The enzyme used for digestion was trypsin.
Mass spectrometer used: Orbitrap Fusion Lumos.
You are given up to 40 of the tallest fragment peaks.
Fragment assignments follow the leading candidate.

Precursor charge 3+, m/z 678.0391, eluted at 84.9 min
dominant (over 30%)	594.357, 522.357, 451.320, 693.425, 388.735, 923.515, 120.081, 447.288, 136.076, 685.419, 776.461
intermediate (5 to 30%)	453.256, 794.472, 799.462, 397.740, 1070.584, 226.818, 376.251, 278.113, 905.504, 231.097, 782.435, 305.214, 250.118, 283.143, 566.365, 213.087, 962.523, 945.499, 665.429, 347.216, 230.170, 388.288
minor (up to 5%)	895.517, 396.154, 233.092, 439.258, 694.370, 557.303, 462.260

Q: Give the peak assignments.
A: 451.320 (y1 +K[TMTpro]); 522.357 (y2 +A); 685.419 (y3 +Y); 799.462 (y4 +N); 962.523 (y5 +Y); 376.251 (b1 +[TMTpro]-A); 447.288 (b2 +A); 594.357 (b3 +F); 693.425 (b4 +V); 794.472 (b5 +T); 923.515 (b6 +E); 1070.584 (b7 +F); 782.435 (y4-NH3); 945.499 (y5-NH3); 776.461 (b5-H2O); 905.504 (b6-H2O); 566.365 (a3); 665.429 (a4); 895.517 (a6); 213.087 (int TE-H2O); 231.097 (int TE); 250.118 (int YN-CO); 278.113 (int YN); 120.081 (imm(F)); 136.076 (imm(Y)); 305.214 (intact tag)

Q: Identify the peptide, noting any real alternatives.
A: [TMTpro]-AAFVTEFYNYAK[TMTpro] 0.99

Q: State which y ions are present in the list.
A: y1, y2, y3, y4 and y5.

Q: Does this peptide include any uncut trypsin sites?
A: None present.

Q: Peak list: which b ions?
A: b1, b2, b3, b4, b5, b6 and b7.

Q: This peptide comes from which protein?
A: Protein-tyrosine phosphatase 2 (Bd1204, Q6MNP0), residues 266 to 277.